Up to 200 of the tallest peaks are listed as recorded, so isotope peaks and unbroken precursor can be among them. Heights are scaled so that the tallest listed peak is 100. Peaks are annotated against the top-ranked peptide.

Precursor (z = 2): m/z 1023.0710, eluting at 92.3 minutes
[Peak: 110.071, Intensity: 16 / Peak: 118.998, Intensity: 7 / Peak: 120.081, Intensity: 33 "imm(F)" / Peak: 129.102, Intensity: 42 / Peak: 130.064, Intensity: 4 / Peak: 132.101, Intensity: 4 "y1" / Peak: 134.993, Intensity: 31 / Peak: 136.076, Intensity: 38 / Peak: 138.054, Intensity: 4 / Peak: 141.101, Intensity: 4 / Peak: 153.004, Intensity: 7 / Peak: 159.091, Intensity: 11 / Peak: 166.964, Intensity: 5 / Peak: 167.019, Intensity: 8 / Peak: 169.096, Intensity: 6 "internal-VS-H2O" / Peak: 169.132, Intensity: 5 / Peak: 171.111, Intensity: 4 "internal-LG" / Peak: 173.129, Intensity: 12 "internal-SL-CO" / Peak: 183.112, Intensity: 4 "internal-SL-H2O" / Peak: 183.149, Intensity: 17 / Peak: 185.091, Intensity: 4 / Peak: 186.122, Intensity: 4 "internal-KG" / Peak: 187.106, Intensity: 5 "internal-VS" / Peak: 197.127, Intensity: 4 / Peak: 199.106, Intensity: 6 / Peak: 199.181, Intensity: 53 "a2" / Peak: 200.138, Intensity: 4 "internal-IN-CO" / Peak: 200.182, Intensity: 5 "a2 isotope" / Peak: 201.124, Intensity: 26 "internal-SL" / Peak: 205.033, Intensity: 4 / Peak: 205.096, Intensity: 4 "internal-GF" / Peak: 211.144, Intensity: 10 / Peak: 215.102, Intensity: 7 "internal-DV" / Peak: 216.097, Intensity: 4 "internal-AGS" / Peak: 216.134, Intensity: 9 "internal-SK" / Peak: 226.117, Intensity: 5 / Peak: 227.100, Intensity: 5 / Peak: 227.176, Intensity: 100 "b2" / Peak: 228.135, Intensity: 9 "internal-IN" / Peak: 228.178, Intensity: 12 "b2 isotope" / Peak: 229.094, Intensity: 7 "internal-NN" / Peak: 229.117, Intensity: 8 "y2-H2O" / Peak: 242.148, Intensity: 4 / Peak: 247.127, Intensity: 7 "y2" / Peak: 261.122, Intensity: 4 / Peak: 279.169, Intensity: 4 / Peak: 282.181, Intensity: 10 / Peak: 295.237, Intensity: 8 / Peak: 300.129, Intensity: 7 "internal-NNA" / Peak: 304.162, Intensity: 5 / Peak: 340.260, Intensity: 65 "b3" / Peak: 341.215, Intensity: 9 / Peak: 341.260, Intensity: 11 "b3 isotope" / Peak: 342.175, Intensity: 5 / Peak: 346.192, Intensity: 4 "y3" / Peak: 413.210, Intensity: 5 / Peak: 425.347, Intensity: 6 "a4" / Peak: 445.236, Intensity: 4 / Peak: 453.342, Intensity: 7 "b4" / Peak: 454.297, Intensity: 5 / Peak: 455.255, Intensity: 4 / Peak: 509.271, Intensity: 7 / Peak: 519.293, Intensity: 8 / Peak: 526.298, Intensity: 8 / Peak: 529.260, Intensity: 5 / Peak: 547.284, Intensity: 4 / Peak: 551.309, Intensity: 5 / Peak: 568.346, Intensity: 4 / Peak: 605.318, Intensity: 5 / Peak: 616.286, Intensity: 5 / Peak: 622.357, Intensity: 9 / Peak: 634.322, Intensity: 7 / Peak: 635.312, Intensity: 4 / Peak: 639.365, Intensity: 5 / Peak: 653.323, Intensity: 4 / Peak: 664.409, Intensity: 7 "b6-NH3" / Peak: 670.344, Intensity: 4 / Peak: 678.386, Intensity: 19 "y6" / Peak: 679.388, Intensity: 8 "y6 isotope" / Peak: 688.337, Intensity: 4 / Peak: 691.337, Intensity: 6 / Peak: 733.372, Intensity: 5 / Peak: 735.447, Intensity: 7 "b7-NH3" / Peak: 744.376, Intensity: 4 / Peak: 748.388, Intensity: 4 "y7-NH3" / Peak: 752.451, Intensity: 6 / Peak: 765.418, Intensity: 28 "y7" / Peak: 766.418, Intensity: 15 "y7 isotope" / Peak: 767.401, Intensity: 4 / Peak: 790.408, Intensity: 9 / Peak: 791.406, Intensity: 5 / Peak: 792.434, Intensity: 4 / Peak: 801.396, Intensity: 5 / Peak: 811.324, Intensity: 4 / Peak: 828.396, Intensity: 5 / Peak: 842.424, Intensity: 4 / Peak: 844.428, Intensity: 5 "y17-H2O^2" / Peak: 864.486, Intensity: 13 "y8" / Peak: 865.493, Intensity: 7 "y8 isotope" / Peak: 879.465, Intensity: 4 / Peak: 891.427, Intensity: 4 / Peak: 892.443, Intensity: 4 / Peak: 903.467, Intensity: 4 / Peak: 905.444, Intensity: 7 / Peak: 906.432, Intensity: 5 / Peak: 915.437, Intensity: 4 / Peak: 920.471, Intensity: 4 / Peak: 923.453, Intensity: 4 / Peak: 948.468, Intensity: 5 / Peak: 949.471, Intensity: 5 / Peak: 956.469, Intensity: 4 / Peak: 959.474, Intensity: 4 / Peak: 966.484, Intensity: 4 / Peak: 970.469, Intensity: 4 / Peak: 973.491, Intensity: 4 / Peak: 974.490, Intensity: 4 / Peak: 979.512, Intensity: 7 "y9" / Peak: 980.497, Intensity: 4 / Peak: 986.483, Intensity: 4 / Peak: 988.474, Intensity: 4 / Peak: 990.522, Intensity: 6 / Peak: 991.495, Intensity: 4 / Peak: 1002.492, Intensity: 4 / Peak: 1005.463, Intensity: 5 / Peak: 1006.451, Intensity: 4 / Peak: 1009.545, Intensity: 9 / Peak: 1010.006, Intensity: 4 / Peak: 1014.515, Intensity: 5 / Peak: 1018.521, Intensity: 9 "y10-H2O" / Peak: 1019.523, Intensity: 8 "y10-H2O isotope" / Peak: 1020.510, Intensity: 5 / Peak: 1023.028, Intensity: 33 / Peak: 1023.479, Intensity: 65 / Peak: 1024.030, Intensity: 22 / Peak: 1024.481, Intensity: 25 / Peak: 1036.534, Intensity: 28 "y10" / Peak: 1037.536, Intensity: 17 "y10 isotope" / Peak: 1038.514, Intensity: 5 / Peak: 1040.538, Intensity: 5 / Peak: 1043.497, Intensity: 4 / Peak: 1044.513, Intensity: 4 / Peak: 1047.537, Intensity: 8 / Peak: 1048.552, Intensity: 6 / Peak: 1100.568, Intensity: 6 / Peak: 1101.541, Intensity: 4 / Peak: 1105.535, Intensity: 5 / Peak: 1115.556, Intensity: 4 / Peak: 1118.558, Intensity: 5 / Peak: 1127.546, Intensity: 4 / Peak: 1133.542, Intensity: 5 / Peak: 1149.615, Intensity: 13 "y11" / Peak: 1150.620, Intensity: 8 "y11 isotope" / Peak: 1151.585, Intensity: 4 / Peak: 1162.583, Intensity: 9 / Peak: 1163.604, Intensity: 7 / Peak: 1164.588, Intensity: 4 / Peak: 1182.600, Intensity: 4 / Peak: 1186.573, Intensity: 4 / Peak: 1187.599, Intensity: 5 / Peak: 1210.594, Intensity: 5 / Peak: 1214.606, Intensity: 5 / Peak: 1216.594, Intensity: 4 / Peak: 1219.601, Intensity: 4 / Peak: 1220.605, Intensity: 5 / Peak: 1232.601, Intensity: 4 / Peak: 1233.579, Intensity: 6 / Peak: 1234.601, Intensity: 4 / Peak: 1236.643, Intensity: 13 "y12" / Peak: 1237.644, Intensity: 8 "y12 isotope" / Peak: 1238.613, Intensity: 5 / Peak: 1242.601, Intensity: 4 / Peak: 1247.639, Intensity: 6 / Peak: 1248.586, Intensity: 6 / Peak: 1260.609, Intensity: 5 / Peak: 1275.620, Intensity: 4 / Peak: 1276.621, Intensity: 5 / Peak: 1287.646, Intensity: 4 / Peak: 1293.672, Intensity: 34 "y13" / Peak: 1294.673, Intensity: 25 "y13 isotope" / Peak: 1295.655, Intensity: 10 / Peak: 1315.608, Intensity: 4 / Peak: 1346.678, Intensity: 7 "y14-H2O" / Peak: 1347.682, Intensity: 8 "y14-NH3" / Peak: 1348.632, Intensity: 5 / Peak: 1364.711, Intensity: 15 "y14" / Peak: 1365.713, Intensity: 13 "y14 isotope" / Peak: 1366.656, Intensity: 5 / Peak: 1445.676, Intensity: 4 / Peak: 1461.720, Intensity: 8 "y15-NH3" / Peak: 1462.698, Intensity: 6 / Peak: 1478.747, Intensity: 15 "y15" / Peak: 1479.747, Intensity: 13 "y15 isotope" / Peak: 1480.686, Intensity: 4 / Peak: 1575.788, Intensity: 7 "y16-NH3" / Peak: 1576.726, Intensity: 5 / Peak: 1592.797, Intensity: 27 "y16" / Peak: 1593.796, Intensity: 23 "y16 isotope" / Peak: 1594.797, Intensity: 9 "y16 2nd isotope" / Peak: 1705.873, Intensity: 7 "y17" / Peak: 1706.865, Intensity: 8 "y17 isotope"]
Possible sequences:
1. LLLINNAGSLGDVSKGFVDL - firm, 99%
Theoretical neutral mass: 2044.1205 Da; Explained intensity: 48%; Bond coverage: 16 of 19; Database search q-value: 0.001; Source protein: Sepiapterin reductase (SPR, P35270); Location: 95-114; Protein's organism: Homo sapiens; Neutral mass: 2044.127 Da

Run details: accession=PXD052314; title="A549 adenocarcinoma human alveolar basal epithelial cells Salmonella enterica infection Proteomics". The study's record names Escherichia coli and Homo sapiens. Recorded for this sample: strain: A549; material: cells. Protease treatment was omitted before the peptides were measured. The measurements used Orbitrap Exploris 480 as the mass spectrometer and HCD for fragmentation.